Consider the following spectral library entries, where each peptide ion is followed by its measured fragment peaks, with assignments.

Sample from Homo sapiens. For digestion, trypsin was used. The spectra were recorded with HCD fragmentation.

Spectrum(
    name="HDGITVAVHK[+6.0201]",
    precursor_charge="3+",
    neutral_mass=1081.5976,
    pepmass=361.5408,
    Mz=np.array([129.102, 135.122, 136.076, 146.904, 153.132, 155.120, 156.076, 158.964, 166.409, 173.129, 173.472, 175.043, 176.756, 182.569, 187.992, 198.106, 200.593, 209.139, 216.433, 216.859, 230.652, 232.150, 237.135, 253.093, 253.621, 262.628, 272.181, 273.146, 280.187, 289.059, 289.161, 290.162, 290.192, 308.172, 310.115, 318.435, 327.142, 336.167, 338.771, 378.872, 379.831, 389.262, 395.204, 397.744, 407.241, 411.221, 414.864, 416.863, 423.200, 425.260, 442.288, 447.550, 460.298, 480.222, 496.254, 506.237, 514.805, 516.165, 524.246, 554.330, 559.365, 575.252, 578.333, 623.326, 660.425, 762.222]),
    h=np.array([9, 6, 11, 4, 5, 4, 10, 8, 4, 18, 4, 5, 4, 4, 4, 30, 4, 9, 5, 4, 14, 4, 26, 41, 5, 7, 27, 8, 10, 5, 5, 9, 85, 27, 46, 4, 18, 5, 4, 19, 10, 22, 33, 5, 7, 8, 11, 7, 82, 7, 5, 5, 100, 12, 5, 61, 5, 8, 45, 5, 38, 5, 5, 9, 9, 5]),
    ion=["", "y1-H2O", "", "", "y1", "", "", "", "", "", "", "", "", "", "", "", "", "int VH-CO", "", "", "y4++", "", "int VH", "b2", "b5-H2O++", "b5++", "y2-H2O", "", "y5++", "", "", "", "y2", "int AVH", "b3", "", "", "", "", "", "", "y3", "a4", "", "int VAVH", "", "", "", "b4", "", "y4-H2O", "", "y4", "", "a5", "b5-H2O", "", "", "b5", "", "y5", "", "", "", "", ""]
)
Match confidence: almost certain